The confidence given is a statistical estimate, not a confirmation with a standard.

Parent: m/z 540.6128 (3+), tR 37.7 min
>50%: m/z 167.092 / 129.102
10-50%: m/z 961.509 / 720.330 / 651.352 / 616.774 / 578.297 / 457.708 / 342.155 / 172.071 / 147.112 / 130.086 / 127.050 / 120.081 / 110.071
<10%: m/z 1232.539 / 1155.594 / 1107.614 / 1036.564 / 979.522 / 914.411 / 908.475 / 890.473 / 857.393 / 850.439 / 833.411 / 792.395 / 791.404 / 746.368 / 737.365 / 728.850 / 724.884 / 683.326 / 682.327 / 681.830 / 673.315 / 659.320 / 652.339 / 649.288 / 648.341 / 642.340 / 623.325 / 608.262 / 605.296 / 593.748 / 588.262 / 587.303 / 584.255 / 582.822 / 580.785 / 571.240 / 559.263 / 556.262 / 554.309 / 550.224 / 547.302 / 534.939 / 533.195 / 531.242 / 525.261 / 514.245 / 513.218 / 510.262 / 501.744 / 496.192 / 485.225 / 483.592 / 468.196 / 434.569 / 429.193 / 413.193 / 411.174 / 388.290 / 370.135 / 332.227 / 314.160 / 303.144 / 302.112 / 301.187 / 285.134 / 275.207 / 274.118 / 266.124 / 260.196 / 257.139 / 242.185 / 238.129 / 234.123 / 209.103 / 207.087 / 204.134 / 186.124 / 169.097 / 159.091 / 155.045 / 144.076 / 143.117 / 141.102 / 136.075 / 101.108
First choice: GNFH(cam)AVYRDDLKK
Est. probability: 90%
Also possible: none
Mods: carbamidomethylation on H4 | Formula: C72H110N22O21 | Precursor mass error: -3.1 ppm | Intensity explained: 60% | Backbone bonds with an ion: 10 of 12 | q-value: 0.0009 | Taxon: Homo sapiens
Peaks accounted for:
101.108  K immonium
110.071  H immonium
120.081  F immonium
129.102  y1-H2O
130.086  y1-NH3
136.075  Y immonium
144.076  a2
147.112  y1
155.045  b2-NH3
172.071  b2
238.129  int(H(cam)A-CO)
242.185  int(LK)
266.124  int(H(cam)A)
275.207  y2
302.112  b3-NH3
314.160  int(FH(cam)-CO)
342.155  int(FH(cam))
388.290  y3
413.193  int(FH(cam)A)
434.569  y10^3+
483.592  y11^3+
485.225  a4
496.192  b4-NH3
501.744  b8^2+
513.218  b4
534.939  prec-NH3^3+
550.224  int(YRDD)
554.309  y9^2+
556.262  a5
559.263  b9^2+
584.255  b5
608.262  b10-NH3^2+
616.774  b10^2+
642.340  y10-H2O^2+
651.352  y10^2+
673.315  b11^2+
683.326  b6
724.884  y11^2+
728.850  b12-NH3^2+
737.365  b12^2+
1036.564  y8
1107.614  y9
1232.539  b10

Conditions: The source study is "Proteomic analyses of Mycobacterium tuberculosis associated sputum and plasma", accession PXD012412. Species listed for the study: Mycobacterium tuberculosis and Homo sapiens. Experimental condition: extract: FASP tryptic digest. The protease used was trypsin. Instrument: Q Exactive (fragmentation by HCD).